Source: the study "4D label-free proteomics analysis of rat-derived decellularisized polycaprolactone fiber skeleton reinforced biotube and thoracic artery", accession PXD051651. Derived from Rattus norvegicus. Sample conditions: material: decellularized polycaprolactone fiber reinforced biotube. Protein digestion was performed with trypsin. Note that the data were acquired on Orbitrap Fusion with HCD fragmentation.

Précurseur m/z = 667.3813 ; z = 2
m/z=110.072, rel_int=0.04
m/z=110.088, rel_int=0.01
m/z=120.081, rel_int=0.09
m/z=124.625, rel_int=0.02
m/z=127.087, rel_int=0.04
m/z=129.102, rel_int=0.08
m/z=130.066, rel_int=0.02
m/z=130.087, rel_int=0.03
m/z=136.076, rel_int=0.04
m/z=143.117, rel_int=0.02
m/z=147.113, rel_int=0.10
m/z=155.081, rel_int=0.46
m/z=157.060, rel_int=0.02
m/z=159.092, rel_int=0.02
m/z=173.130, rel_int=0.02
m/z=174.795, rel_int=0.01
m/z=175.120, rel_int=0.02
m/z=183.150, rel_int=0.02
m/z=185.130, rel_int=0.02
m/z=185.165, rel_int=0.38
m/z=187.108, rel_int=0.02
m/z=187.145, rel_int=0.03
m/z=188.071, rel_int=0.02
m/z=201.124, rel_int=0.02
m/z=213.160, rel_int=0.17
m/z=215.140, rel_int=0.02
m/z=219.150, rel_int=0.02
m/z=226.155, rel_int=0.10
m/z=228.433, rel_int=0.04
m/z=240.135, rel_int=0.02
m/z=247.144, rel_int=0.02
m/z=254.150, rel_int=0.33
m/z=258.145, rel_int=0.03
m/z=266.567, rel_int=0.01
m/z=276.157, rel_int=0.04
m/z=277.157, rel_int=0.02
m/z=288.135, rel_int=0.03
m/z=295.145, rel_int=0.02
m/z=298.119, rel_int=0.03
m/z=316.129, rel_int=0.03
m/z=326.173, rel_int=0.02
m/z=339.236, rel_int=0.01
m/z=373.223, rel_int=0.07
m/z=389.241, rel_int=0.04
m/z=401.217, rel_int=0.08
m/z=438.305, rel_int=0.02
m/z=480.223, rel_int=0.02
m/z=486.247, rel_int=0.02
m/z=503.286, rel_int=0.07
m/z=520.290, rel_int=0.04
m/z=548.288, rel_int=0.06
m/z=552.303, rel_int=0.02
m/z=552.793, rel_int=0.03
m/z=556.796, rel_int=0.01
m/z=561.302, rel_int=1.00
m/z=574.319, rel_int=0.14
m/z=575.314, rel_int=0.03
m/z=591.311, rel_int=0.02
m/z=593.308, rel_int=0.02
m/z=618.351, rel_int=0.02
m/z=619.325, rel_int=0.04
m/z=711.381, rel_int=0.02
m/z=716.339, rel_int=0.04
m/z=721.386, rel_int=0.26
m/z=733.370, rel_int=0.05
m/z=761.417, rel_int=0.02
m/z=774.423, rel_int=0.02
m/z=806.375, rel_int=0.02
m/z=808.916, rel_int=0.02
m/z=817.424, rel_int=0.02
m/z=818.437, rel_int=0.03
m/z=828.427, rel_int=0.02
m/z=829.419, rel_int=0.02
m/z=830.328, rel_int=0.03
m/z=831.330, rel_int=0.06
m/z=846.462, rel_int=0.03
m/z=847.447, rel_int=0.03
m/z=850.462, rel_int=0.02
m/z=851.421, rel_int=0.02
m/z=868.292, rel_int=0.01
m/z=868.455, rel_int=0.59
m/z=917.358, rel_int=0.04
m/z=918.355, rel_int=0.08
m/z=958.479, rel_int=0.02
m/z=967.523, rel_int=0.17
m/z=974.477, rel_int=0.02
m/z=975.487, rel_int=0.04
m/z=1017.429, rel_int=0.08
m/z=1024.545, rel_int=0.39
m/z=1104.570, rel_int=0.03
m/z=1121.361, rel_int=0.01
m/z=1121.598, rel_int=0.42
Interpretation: VLPGVFFANLEK
Estimated probability: 0.99
Mods: none
Theoretical neutral mass: 1332.7442 Da
Error: +2.9 ppm
Share of listed intensity explained: 75%
Backbone bonds with an ion: 10 of 11
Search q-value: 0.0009
Order not fixed by the main ion series: V1-L2
Peak labels:
y10^2 561.30
y7 868.46
PG internal 155.08
y10 1121.60
y9 1024.55
a2 185.17
PGV internal 254.15
y6 721.39
b2 213.16
y8 967.52
y5 574.32
y1 147.11
imm(F) 120.08
y1-H2O 129.10
PGVF internal 401.22
y4 503.29
PGVFF internal 548.29
PG-CO internal 127.09
PGVFFA internal 619.33
y3 389.24
y2 276.16
y1-NH3 130.09
y10-NH3 1104.57
y2-H2O 258.15
y10-NH3^2 552.79
y10-H2O^2 552.30
VF internal 247.14
VF-CO internal 219.15
FFAN internal 480.22
y7-NH3 851.42
FF internal 295.15